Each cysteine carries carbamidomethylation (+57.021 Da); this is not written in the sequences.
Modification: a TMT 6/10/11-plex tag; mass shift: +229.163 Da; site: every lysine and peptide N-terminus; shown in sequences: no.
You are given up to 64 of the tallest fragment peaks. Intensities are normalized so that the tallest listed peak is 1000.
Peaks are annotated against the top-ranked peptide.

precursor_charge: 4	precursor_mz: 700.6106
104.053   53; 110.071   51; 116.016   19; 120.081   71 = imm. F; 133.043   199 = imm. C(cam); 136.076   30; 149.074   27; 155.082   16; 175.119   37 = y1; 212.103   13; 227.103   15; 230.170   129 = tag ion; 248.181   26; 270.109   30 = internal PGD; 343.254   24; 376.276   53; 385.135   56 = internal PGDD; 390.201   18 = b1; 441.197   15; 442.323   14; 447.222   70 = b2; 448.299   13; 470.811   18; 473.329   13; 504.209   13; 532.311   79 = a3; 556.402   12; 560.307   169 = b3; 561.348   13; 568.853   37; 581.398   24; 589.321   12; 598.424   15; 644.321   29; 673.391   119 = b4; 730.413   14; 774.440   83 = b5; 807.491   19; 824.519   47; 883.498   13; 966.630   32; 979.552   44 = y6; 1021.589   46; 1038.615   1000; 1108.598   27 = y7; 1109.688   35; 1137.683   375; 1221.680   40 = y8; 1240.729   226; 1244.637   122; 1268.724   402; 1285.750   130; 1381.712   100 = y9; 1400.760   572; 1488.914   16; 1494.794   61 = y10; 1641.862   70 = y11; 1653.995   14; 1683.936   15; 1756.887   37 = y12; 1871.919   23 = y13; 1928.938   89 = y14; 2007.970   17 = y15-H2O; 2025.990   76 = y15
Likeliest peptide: CGILTPGDDFLCLEGKEFNR
Estimated confidence: 99%
PTMs: only the fixed ones
Formula: C117[13C]8H197N29[15N]2O37S2
Matched intensity: 31%
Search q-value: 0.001

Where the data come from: Sample source (organism): Homo sapiens. Recorded for this sample: material: esophageal biopsy; multiplexed: Barrett's esophagus, paired adjacent normal and non-Barrett's control biopsies. Enzyme: trypsin. Analysis was carried out on Q Exactive HF-X. Peaks come from MaxQuant's processed lists, in which most multiply charged fragments are given as 1+.